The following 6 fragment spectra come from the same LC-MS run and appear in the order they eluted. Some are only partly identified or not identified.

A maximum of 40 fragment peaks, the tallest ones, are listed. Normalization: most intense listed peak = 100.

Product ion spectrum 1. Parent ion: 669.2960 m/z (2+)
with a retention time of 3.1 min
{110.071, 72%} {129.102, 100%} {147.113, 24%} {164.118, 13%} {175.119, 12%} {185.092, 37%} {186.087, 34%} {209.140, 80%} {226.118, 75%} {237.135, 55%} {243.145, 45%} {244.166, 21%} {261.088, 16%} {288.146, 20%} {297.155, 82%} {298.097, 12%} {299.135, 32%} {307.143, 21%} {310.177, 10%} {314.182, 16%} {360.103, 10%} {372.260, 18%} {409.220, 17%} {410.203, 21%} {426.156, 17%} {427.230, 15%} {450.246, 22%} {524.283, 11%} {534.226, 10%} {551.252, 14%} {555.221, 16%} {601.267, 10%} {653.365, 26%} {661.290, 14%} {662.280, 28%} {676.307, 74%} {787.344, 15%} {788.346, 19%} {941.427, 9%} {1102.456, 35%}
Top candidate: HVC[Carbamidomethyl]HQPGNTC[Carbamidomethyl]K (0.99)
Elemental formula: C53H84N20O17S2 | Organism: Bos taurus | Cleavage: one end was not made by the enzyme | Order taken from the database: H1-V2, P6-T9
Identified fragments:
- imm H, 110.071
- y1-H2O, 129.102
- y1, 147.113
- a2, 209.140
- b2, 237.135
- y2, 307.143
- internal C[Carbamidomethyl]HQ, 426.156
- b4, 534.226
- b5, 662.280
- y6, 676.307
- y7-NH3, 787.344
- y8, 941.427

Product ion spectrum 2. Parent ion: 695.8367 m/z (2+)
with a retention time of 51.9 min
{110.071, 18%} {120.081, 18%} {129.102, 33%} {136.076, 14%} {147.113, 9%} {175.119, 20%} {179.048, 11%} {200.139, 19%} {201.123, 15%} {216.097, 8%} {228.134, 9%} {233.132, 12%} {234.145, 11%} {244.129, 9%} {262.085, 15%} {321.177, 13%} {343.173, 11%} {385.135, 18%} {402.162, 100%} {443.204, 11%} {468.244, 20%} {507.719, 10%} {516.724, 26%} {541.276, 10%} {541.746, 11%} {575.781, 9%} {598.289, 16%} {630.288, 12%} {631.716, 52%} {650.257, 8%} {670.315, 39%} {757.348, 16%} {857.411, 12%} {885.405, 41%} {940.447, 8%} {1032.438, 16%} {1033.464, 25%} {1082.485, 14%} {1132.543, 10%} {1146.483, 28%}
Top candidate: GREPTESQM[Oxidation]NLL (0.99)
Elemental formula: C56H95N17O22S | Organism: Bos taurus | Cleavage: one end was not made by the enzyme | Order taken from the database: G1-E3, P4-T5
Identified fragments:
- b3, 343.173
- b8²⁺, 443.204
- b9-H2O²⁺, 507.719
- b9²⁺, 516.724
- b5, 541.276
- b11²⁺, 630.288
- b6, 670.315
- b7, 757.348
- a8, 857.411
- b8, 885.405
- b9, 1032.438
- b10-CH4SO, 1082.485
- b10, 1146.483

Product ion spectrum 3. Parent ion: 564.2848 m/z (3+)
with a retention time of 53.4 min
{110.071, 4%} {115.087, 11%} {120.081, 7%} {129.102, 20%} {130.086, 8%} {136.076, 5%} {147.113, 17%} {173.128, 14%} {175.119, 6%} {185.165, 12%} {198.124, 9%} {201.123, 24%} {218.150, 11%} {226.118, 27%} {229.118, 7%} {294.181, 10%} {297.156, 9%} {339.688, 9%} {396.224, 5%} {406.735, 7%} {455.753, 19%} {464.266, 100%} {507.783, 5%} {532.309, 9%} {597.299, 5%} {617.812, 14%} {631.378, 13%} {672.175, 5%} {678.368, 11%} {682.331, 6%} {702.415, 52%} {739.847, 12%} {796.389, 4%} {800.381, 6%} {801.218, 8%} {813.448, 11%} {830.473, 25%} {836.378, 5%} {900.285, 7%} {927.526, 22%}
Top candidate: VLDEPTSGVDPYSRR (0.90)
Elemental formula: C72H115N21O26 | Organism: Bos taurus | Cleavage: one end was not made by the enzyme | Order taken from the database: P5-D10, P11-R14
Identified fragments:
- imm Y, 136.076
- y1, 175.119
- a2, 185.165
- y5²⁺, 339.688
- y11²⁺, 617.812
- y5, 678.368
- y12²⁺, 682.331
- y13²⁺, 739.847
- y14²⁺, 796.389

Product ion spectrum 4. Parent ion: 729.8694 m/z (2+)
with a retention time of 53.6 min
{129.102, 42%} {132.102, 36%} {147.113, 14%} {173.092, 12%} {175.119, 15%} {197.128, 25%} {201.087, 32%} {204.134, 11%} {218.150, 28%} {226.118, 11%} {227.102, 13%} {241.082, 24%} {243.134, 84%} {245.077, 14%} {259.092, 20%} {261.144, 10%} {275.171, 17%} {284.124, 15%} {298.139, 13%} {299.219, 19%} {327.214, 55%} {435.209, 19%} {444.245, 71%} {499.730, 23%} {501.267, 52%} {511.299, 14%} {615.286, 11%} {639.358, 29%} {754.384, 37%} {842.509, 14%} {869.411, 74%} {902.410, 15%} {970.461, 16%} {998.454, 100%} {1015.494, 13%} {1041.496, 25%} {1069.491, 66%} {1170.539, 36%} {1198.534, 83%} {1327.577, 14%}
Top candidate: DKEE[Carbamidomethyl]ETLIPEAK (0.10); or DKEEE[Carbamidomethyl]TLIPEAK (0.10); or DKE[Carbamidomethyl]EETLIPEAK (0.10)
Localization is not certain.
Identified fragments under the best match:
- y1-H2O, 129.102
- y1, 147.113
- y2, 218.150
- b2-H2O, 226.118
- b2-NH3, 227.102
- internal PEA, 298.139
- y4, 444.245
- b7, 902.410
- b8, 1015.494

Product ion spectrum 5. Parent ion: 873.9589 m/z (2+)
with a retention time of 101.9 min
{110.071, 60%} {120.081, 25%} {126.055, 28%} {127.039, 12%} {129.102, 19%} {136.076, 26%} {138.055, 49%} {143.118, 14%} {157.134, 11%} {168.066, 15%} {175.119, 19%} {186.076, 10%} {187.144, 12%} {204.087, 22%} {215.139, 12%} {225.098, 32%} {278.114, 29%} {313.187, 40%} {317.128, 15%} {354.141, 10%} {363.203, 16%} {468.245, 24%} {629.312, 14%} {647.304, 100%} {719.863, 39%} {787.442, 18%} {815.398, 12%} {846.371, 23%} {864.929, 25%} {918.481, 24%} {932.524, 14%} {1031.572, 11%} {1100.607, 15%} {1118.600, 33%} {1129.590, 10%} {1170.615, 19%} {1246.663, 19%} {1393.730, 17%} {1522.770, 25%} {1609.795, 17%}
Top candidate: YGGISVGGKLPAPPFTGE (0.60)
Identified fragments:
- imm F, 120.081
- imm Y, 136.076
- b3, 278.114
- internal PAPP, 363.203
- y6, 647.304
- y8, 815.398
- b10, 932.524
- b12, 1100.607
- y12, 1170.615

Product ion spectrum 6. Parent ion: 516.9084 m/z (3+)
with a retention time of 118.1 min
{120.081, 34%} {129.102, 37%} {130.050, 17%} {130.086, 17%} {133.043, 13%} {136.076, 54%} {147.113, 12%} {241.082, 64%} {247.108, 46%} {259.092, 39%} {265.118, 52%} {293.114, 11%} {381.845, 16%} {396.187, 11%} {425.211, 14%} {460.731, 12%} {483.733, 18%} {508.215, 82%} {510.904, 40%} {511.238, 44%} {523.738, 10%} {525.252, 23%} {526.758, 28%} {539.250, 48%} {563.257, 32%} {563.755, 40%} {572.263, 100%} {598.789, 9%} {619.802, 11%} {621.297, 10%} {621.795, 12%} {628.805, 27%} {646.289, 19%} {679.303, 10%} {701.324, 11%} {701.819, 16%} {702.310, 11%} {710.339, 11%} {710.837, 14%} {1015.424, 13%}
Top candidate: EYLPIAGLAEFC[Carbamidomethyl]K + a calcium ion in place of two protons (+37.947 Da) (site open) (0.40)
Identified fragments:
- imm F, 120.081
- y1-H2O, 129.102
- y1-NH3, 130.086
- imm C(cam), 133.043
- imm Y, 136.076
- y1, 147.113
- a2, 265.118
- b2, 293.114
- y10³⁺, 381.845
- parent-H2O³⁺, 510.904
- parent-H2O³⁺ isotope, 511.238
- y9²⁺, 523.738
- y10-H2O²⁺, 563.257
- y10-NH3²⁺, 563.755
- y10²⁺, 572.263
- y11-H2O²⁺, 619.802
- y11²⁺, 628.805
- y12-NH3²⁺, 701.819
- y12²⁺, 710.339
- y12²⁺ isotope, 710.837

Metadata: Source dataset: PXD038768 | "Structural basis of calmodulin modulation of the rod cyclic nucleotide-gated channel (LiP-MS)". Biological source: Bos taurus. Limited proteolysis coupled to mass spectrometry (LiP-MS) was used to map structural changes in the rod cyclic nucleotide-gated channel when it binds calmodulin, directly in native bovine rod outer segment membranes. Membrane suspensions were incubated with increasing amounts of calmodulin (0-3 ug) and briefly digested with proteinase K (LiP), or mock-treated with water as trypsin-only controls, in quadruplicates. Rod outer segments in LiP buffer, calmodulin titration, 5 min proteinase K or water, boiled, deoxycholate, TCEP/iodoacetamide, trypsin/Lys-C, C18 cleanup; Easy-nLC 1200 C18 120 min gradient, Orbitrap Exploris 480, 41-window DIA; pooled DDA for library. Experimental condition: material: rod outer segment membranes. Protein digestion was performed with trypsin. The spectra come from Orbitrap Exploris 480, and fragmentation was by HCD.